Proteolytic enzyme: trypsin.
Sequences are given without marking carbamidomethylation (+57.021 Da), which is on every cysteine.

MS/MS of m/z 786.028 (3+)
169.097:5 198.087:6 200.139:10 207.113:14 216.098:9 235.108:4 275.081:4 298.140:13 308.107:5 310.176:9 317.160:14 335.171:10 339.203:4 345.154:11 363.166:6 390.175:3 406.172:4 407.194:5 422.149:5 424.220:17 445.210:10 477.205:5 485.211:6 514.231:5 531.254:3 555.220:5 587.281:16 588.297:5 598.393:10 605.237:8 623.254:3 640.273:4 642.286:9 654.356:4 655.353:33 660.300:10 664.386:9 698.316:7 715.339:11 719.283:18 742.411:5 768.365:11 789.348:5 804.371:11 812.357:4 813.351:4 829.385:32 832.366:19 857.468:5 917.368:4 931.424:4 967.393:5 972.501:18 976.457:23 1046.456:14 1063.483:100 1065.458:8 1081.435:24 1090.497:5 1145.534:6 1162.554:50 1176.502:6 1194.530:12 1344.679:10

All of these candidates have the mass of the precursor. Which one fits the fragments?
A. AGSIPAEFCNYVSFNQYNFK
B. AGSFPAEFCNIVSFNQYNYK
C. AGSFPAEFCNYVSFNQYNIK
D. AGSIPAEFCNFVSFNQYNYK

B, namely AGSFPAEFCNIVSFNQYNYK. The b and y ion matches total 2 for A, 15 for B, 6 for C and 10 for D.

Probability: 99%
Assigned peaks:
310.176	y2+
424.220	y3+
587.281	y4+
715.339	y5+
829.385	y6+
976.457	y7+
1063.483	y8+
1162.554	y9+
216.098	b3+
363.166	b4+
531.254	b6+
660.300	b7+
967.393	b9+
1081.435	b10+
1194.530	b11+
407.194	y3-NH3+
698.316	y5-NH3+
812.357	y6-NH3+
1046.456	y8-NH3+
1145.534	y9-NH3+
198.087	b3-H2O+
345.154	b4-H2O+
642.286	b7-H2O+
789.348	b8-H2O+
1176.502	b11-H2O+
335.171	a4+
169.097	internal PA
207.113	internal SF-CO
235.108	internal SF
275.081	internal CN
298.140	internal PAE
308.107	internal FC
390.175	internal FNQ
406.172	internal NQY
422.149	internal FCN
445.210	internal FPAE
477.205	internal SFNQ
605.237	internal PAEFC
719.283	internal PAEFCN